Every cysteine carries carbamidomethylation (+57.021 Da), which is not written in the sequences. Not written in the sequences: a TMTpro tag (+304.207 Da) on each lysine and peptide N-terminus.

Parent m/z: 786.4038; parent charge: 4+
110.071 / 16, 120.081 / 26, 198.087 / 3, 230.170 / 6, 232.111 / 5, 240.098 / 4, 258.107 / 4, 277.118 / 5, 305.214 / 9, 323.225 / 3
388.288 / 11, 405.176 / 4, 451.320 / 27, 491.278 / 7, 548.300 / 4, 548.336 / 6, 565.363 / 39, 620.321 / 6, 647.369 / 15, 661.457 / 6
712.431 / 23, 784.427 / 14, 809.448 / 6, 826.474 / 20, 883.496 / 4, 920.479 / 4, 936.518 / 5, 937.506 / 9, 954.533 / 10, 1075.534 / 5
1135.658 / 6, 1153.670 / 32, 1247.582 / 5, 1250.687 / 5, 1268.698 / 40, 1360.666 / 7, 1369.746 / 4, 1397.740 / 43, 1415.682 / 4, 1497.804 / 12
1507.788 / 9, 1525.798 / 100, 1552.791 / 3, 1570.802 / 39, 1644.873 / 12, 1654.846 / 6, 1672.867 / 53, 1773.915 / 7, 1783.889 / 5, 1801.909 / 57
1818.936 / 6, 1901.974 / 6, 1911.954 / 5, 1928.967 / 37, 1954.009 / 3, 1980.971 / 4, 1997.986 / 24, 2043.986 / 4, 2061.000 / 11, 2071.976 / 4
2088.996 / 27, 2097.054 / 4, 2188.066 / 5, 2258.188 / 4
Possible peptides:
1. ADETKDEQFEQCVQNFNK - confident
Modified residues: only the fixed ones
Formula: C117[13C]21H215N29[15N]6O45S
Theoretical neutral mass: 3141.5859 Da
Precursor mass error: +0.1 ppm
Matched intensity: 67%
Organism: Rattus norvegicus
Precursor neutral mass: 3141.586 Da
Residues whose order the peaks leave open: A1-D2, T4-K5, Q11-V13
Labelled peaks: 451.32 is y1, 565.36 is y2, 712.43 is y3, 826.47 is y4, 954.53 is y5, 491.28 is b2, 620.32 is b3, 1153.67 is b5, 1268.70 is b6, 1397.74 is b7, 1525.80 is b8, 1672.87 is b9, 1801.91 is b10, 548.34 is y2-NH3, 809.45 is y4-NH3, 937.51 is y5-NH3, 1135.66 is b5-H2O, 1250.69 is b6-H2O, 1507.79 is b8-H2O, 1654.85 is b9-H2O, 1783.89 is b10-H2O, 1911.95 is b11-H2O, 2071.98 is b12-H2O, 1369.75 is a7, 1497.80 is a8, 1644.87 is a9, 1773.92 is a10, 240.10 is internal-EQ-H2O, 258.11 is internal-EQ, 277.12 is internal-FE, 405.18 is internal-EQF, 120.08 is imm. F, 305.21 is cleaved tag

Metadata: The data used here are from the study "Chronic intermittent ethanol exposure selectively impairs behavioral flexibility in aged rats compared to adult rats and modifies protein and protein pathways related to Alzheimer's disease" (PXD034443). This sample is of Rattus norvegicus origin. Sample details: material: hippocampus; time: young adult (8 weeks old at start); tmt mix: ethanol gavage and water gavage rats; fraction: 19. Proteolysis: trypsin. Tandem mass spectra were obtained on Q Exactive HF.